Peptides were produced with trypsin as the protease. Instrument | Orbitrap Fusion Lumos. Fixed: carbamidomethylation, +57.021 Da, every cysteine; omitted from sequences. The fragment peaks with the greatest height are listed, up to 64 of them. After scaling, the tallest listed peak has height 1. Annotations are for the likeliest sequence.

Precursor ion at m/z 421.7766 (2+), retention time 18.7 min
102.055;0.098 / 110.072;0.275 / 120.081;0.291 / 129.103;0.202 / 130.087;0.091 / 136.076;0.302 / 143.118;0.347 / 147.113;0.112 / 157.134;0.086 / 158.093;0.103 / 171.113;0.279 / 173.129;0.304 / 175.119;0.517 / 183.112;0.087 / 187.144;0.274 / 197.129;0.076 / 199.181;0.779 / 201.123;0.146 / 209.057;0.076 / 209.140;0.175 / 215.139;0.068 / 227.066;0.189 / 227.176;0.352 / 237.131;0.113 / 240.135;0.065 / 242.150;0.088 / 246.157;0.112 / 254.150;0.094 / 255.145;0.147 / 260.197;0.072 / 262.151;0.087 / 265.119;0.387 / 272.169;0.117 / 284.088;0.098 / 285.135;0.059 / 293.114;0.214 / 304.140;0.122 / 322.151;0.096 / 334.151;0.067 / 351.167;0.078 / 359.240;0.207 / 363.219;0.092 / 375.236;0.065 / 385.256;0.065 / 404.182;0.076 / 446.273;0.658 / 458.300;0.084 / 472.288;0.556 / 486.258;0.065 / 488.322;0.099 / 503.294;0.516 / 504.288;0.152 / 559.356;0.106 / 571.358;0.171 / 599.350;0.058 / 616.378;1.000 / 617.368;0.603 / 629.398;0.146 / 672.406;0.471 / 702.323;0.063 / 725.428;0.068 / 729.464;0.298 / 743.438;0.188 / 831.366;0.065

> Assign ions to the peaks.
158.093,y1-NH3
175.119,y1
199.181,a2
227.176,b2
242.150,IGA internal
375.236,y3
446.273,y4
503.294,y5
599.350,y6-NH3
616.378,y6
729.464,y7

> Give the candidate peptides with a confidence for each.
#1 ILIGASIR (0.99)

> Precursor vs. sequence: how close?
Compared with the calculated m/z (421.7765), the error amounts to +0.1 ppm.

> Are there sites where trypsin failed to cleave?
There are none.

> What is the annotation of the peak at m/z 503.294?
m/z 503.294 is due to y5, that is, the last 5 residues (GASIR), charge 1+.

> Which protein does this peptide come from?
Protoporphyrinogen IX dehydrogenase [quinone] (hemG, Q9KNI4), residues 49 to 56.